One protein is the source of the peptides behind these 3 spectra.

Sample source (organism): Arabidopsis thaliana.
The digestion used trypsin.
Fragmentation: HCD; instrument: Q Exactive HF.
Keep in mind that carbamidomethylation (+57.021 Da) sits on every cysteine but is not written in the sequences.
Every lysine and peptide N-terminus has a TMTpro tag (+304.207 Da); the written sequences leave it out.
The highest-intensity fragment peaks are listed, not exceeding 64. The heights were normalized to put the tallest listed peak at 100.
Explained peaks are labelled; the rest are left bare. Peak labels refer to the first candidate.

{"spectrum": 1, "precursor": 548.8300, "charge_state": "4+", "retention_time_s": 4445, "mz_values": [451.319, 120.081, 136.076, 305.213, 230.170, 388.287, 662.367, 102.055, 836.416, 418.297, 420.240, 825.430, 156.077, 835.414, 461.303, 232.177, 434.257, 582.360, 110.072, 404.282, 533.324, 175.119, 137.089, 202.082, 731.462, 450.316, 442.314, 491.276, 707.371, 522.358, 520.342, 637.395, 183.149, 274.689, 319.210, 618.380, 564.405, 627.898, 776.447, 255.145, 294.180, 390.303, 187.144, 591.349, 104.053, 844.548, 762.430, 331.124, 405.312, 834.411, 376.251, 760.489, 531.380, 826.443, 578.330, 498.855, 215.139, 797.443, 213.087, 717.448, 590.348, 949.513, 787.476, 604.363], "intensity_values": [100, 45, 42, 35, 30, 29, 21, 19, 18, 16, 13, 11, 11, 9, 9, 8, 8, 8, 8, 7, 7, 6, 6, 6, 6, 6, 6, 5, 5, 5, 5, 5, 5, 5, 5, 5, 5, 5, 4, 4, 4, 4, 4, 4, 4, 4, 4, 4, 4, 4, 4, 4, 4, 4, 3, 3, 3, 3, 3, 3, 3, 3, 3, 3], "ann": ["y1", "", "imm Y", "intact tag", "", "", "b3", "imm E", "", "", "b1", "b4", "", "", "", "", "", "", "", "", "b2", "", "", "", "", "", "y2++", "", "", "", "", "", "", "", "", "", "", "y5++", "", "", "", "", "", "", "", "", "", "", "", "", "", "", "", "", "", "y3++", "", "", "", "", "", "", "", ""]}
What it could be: {"DLEYIEELKK": "confident"}

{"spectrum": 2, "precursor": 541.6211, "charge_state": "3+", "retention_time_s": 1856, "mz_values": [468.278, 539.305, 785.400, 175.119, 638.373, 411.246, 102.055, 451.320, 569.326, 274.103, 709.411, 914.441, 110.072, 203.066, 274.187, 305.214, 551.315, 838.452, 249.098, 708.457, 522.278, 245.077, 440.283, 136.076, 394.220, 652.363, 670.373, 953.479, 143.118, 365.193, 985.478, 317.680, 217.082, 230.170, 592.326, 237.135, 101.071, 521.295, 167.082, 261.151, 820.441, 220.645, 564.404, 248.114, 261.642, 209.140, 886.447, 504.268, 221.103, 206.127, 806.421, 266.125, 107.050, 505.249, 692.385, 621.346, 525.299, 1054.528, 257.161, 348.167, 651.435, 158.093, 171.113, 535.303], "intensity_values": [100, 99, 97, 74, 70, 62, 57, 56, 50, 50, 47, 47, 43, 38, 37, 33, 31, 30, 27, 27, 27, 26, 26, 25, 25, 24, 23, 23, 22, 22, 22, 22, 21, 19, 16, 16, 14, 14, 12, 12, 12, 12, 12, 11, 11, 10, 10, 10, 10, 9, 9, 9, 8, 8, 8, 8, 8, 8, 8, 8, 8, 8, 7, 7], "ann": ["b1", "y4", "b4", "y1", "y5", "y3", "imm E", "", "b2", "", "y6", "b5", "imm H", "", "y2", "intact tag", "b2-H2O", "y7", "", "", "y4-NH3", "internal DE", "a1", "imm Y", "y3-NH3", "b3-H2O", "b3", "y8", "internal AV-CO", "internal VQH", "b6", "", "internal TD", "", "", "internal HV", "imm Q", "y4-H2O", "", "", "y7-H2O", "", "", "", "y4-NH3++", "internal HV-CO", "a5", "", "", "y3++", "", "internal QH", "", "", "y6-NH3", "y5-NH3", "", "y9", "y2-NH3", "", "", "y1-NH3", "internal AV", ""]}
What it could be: {"YTTDEAVQHVR": "confident"}

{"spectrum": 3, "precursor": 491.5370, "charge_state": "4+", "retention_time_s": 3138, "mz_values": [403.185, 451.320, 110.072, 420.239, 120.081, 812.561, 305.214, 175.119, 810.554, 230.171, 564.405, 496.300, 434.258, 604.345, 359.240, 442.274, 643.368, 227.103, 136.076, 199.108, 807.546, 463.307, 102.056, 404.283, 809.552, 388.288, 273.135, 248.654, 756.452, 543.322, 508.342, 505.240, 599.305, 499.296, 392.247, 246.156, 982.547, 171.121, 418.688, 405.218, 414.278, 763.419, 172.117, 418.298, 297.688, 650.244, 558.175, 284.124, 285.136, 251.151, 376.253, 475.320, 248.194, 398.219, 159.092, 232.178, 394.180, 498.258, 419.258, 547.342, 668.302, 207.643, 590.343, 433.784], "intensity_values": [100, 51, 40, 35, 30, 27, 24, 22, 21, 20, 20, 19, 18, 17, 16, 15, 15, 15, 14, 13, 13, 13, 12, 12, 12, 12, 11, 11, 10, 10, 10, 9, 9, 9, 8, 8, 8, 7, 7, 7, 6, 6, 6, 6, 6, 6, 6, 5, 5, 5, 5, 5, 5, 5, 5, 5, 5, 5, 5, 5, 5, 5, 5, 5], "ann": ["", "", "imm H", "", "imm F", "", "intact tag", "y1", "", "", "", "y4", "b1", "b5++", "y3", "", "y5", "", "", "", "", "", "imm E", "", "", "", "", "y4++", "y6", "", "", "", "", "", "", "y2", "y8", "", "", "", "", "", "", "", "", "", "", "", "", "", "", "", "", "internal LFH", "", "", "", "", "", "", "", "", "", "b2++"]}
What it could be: {"EKDPELFHLAR": "confident"}

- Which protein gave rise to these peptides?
  L-galactono-1,4-lactone dehydrogenase, mitochondrial (GLDH, Q9SU56).

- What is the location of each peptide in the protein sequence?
  EKDPELFHLAR (260-270), YTTDEAVQHVR (350-360), DLEYIEELKK (463-472).

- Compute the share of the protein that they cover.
  That is 32 of 610 residues, so 5%.